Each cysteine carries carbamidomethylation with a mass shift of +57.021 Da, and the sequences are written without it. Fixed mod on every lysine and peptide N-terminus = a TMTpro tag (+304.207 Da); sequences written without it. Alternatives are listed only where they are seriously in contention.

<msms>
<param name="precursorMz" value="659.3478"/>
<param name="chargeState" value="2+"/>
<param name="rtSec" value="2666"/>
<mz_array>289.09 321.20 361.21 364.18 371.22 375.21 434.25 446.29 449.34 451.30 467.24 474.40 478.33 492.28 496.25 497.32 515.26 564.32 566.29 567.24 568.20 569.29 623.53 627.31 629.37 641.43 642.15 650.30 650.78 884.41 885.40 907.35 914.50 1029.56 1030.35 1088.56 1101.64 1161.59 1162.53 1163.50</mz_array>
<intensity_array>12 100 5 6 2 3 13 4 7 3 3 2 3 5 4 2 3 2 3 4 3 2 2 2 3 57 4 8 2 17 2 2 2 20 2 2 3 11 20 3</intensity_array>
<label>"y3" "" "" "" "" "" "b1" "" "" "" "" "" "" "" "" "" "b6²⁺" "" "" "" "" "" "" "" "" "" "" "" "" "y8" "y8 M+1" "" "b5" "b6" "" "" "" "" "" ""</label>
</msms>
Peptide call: EPHFVDGGR
Chance of being right: 0.95
Modified residues: only the fixed ones | Formula: C52[13C]7H89N15[15N]2O17 | Theoretical neutral mass: 1316.6798 Da | Share of listed intensity explained: 20% | Backbone bonds with an ion: 3 of 8 | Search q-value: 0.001 | Source protein: Zinc metalloproteinase / aureolysin (KY5_6977c, A0A291QKM1) | Position in protein: 759-767 | Observed mass: 1316.681 Da

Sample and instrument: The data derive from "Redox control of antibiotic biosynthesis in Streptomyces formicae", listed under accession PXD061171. Source organism: Streptomyces formicae. Sample conditions: material: whole-cell biomass; medium: SFM agar; time: 5 days growth. The peptides come from proteins digested with trypsin. Fragmentation was carried out by CID, with Orbitrap Eclipse as the instrument. MS2 resolution: low (0.5 m/z tolerance).